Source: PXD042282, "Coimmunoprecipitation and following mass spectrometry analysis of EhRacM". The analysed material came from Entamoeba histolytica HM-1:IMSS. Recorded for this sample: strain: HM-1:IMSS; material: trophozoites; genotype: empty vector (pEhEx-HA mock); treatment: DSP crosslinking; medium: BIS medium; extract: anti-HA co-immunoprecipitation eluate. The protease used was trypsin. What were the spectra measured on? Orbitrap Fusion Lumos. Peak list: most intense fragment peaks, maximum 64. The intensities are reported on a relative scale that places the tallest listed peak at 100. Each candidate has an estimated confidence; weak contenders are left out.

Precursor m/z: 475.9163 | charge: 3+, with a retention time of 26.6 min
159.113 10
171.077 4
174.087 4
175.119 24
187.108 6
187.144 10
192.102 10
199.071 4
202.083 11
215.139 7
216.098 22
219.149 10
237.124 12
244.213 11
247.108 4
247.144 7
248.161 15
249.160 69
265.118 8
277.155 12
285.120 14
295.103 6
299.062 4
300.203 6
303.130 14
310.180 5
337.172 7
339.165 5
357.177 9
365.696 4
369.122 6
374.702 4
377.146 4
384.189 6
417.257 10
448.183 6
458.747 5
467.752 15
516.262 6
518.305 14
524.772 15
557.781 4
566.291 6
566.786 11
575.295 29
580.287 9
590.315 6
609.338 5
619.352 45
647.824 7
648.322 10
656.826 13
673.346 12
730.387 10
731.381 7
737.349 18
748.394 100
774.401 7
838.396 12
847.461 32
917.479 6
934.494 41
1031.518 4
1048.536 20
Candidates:
  IYTNSVETTNKR | 0.99
Modified residues: none | Molecular formula: C60H100N18O22 | Explained intensity: 74% | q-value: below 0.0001 | Organism: Entamoeba histolytica | Observed mass: 1424.727 Da | Order not shown by the fragments: N10-K11
What each peak is: 159.113 internal SV-CO, 174.087 internal NS-CO, 175.119 y1, 187.108 internal SV, 202.083 internal NS, 216.098 internal TN, 237.124 internal YT-CO, 247.108 internal YT-H2O, 249.160 a2, 265.118 internal YT, 277.155 b2, 285.120 internal TNS-H2O, 303.130 internal TNS, 310.180 y5++, 365.696 y6-H2O++, 374.702 y6++, 417.257 y3, 458.747 y8-H2O++, 467.752 y8++, 516.262 y9-NH3++, 518.305 y4, 524.772 y9++, 566.291 y10-H2O++, 566.786 y10-NH3++, 575.295 y10++, 619.352 y5, 647.824 y11-H2O++, 648.322 y11-H2O++ M+1, 656.826 y11++, 730.387 y6-H2O, 748.394 y6, 847.461 y7, 934.494 y8, 1031.518 y9-NH3, 1048.536 y9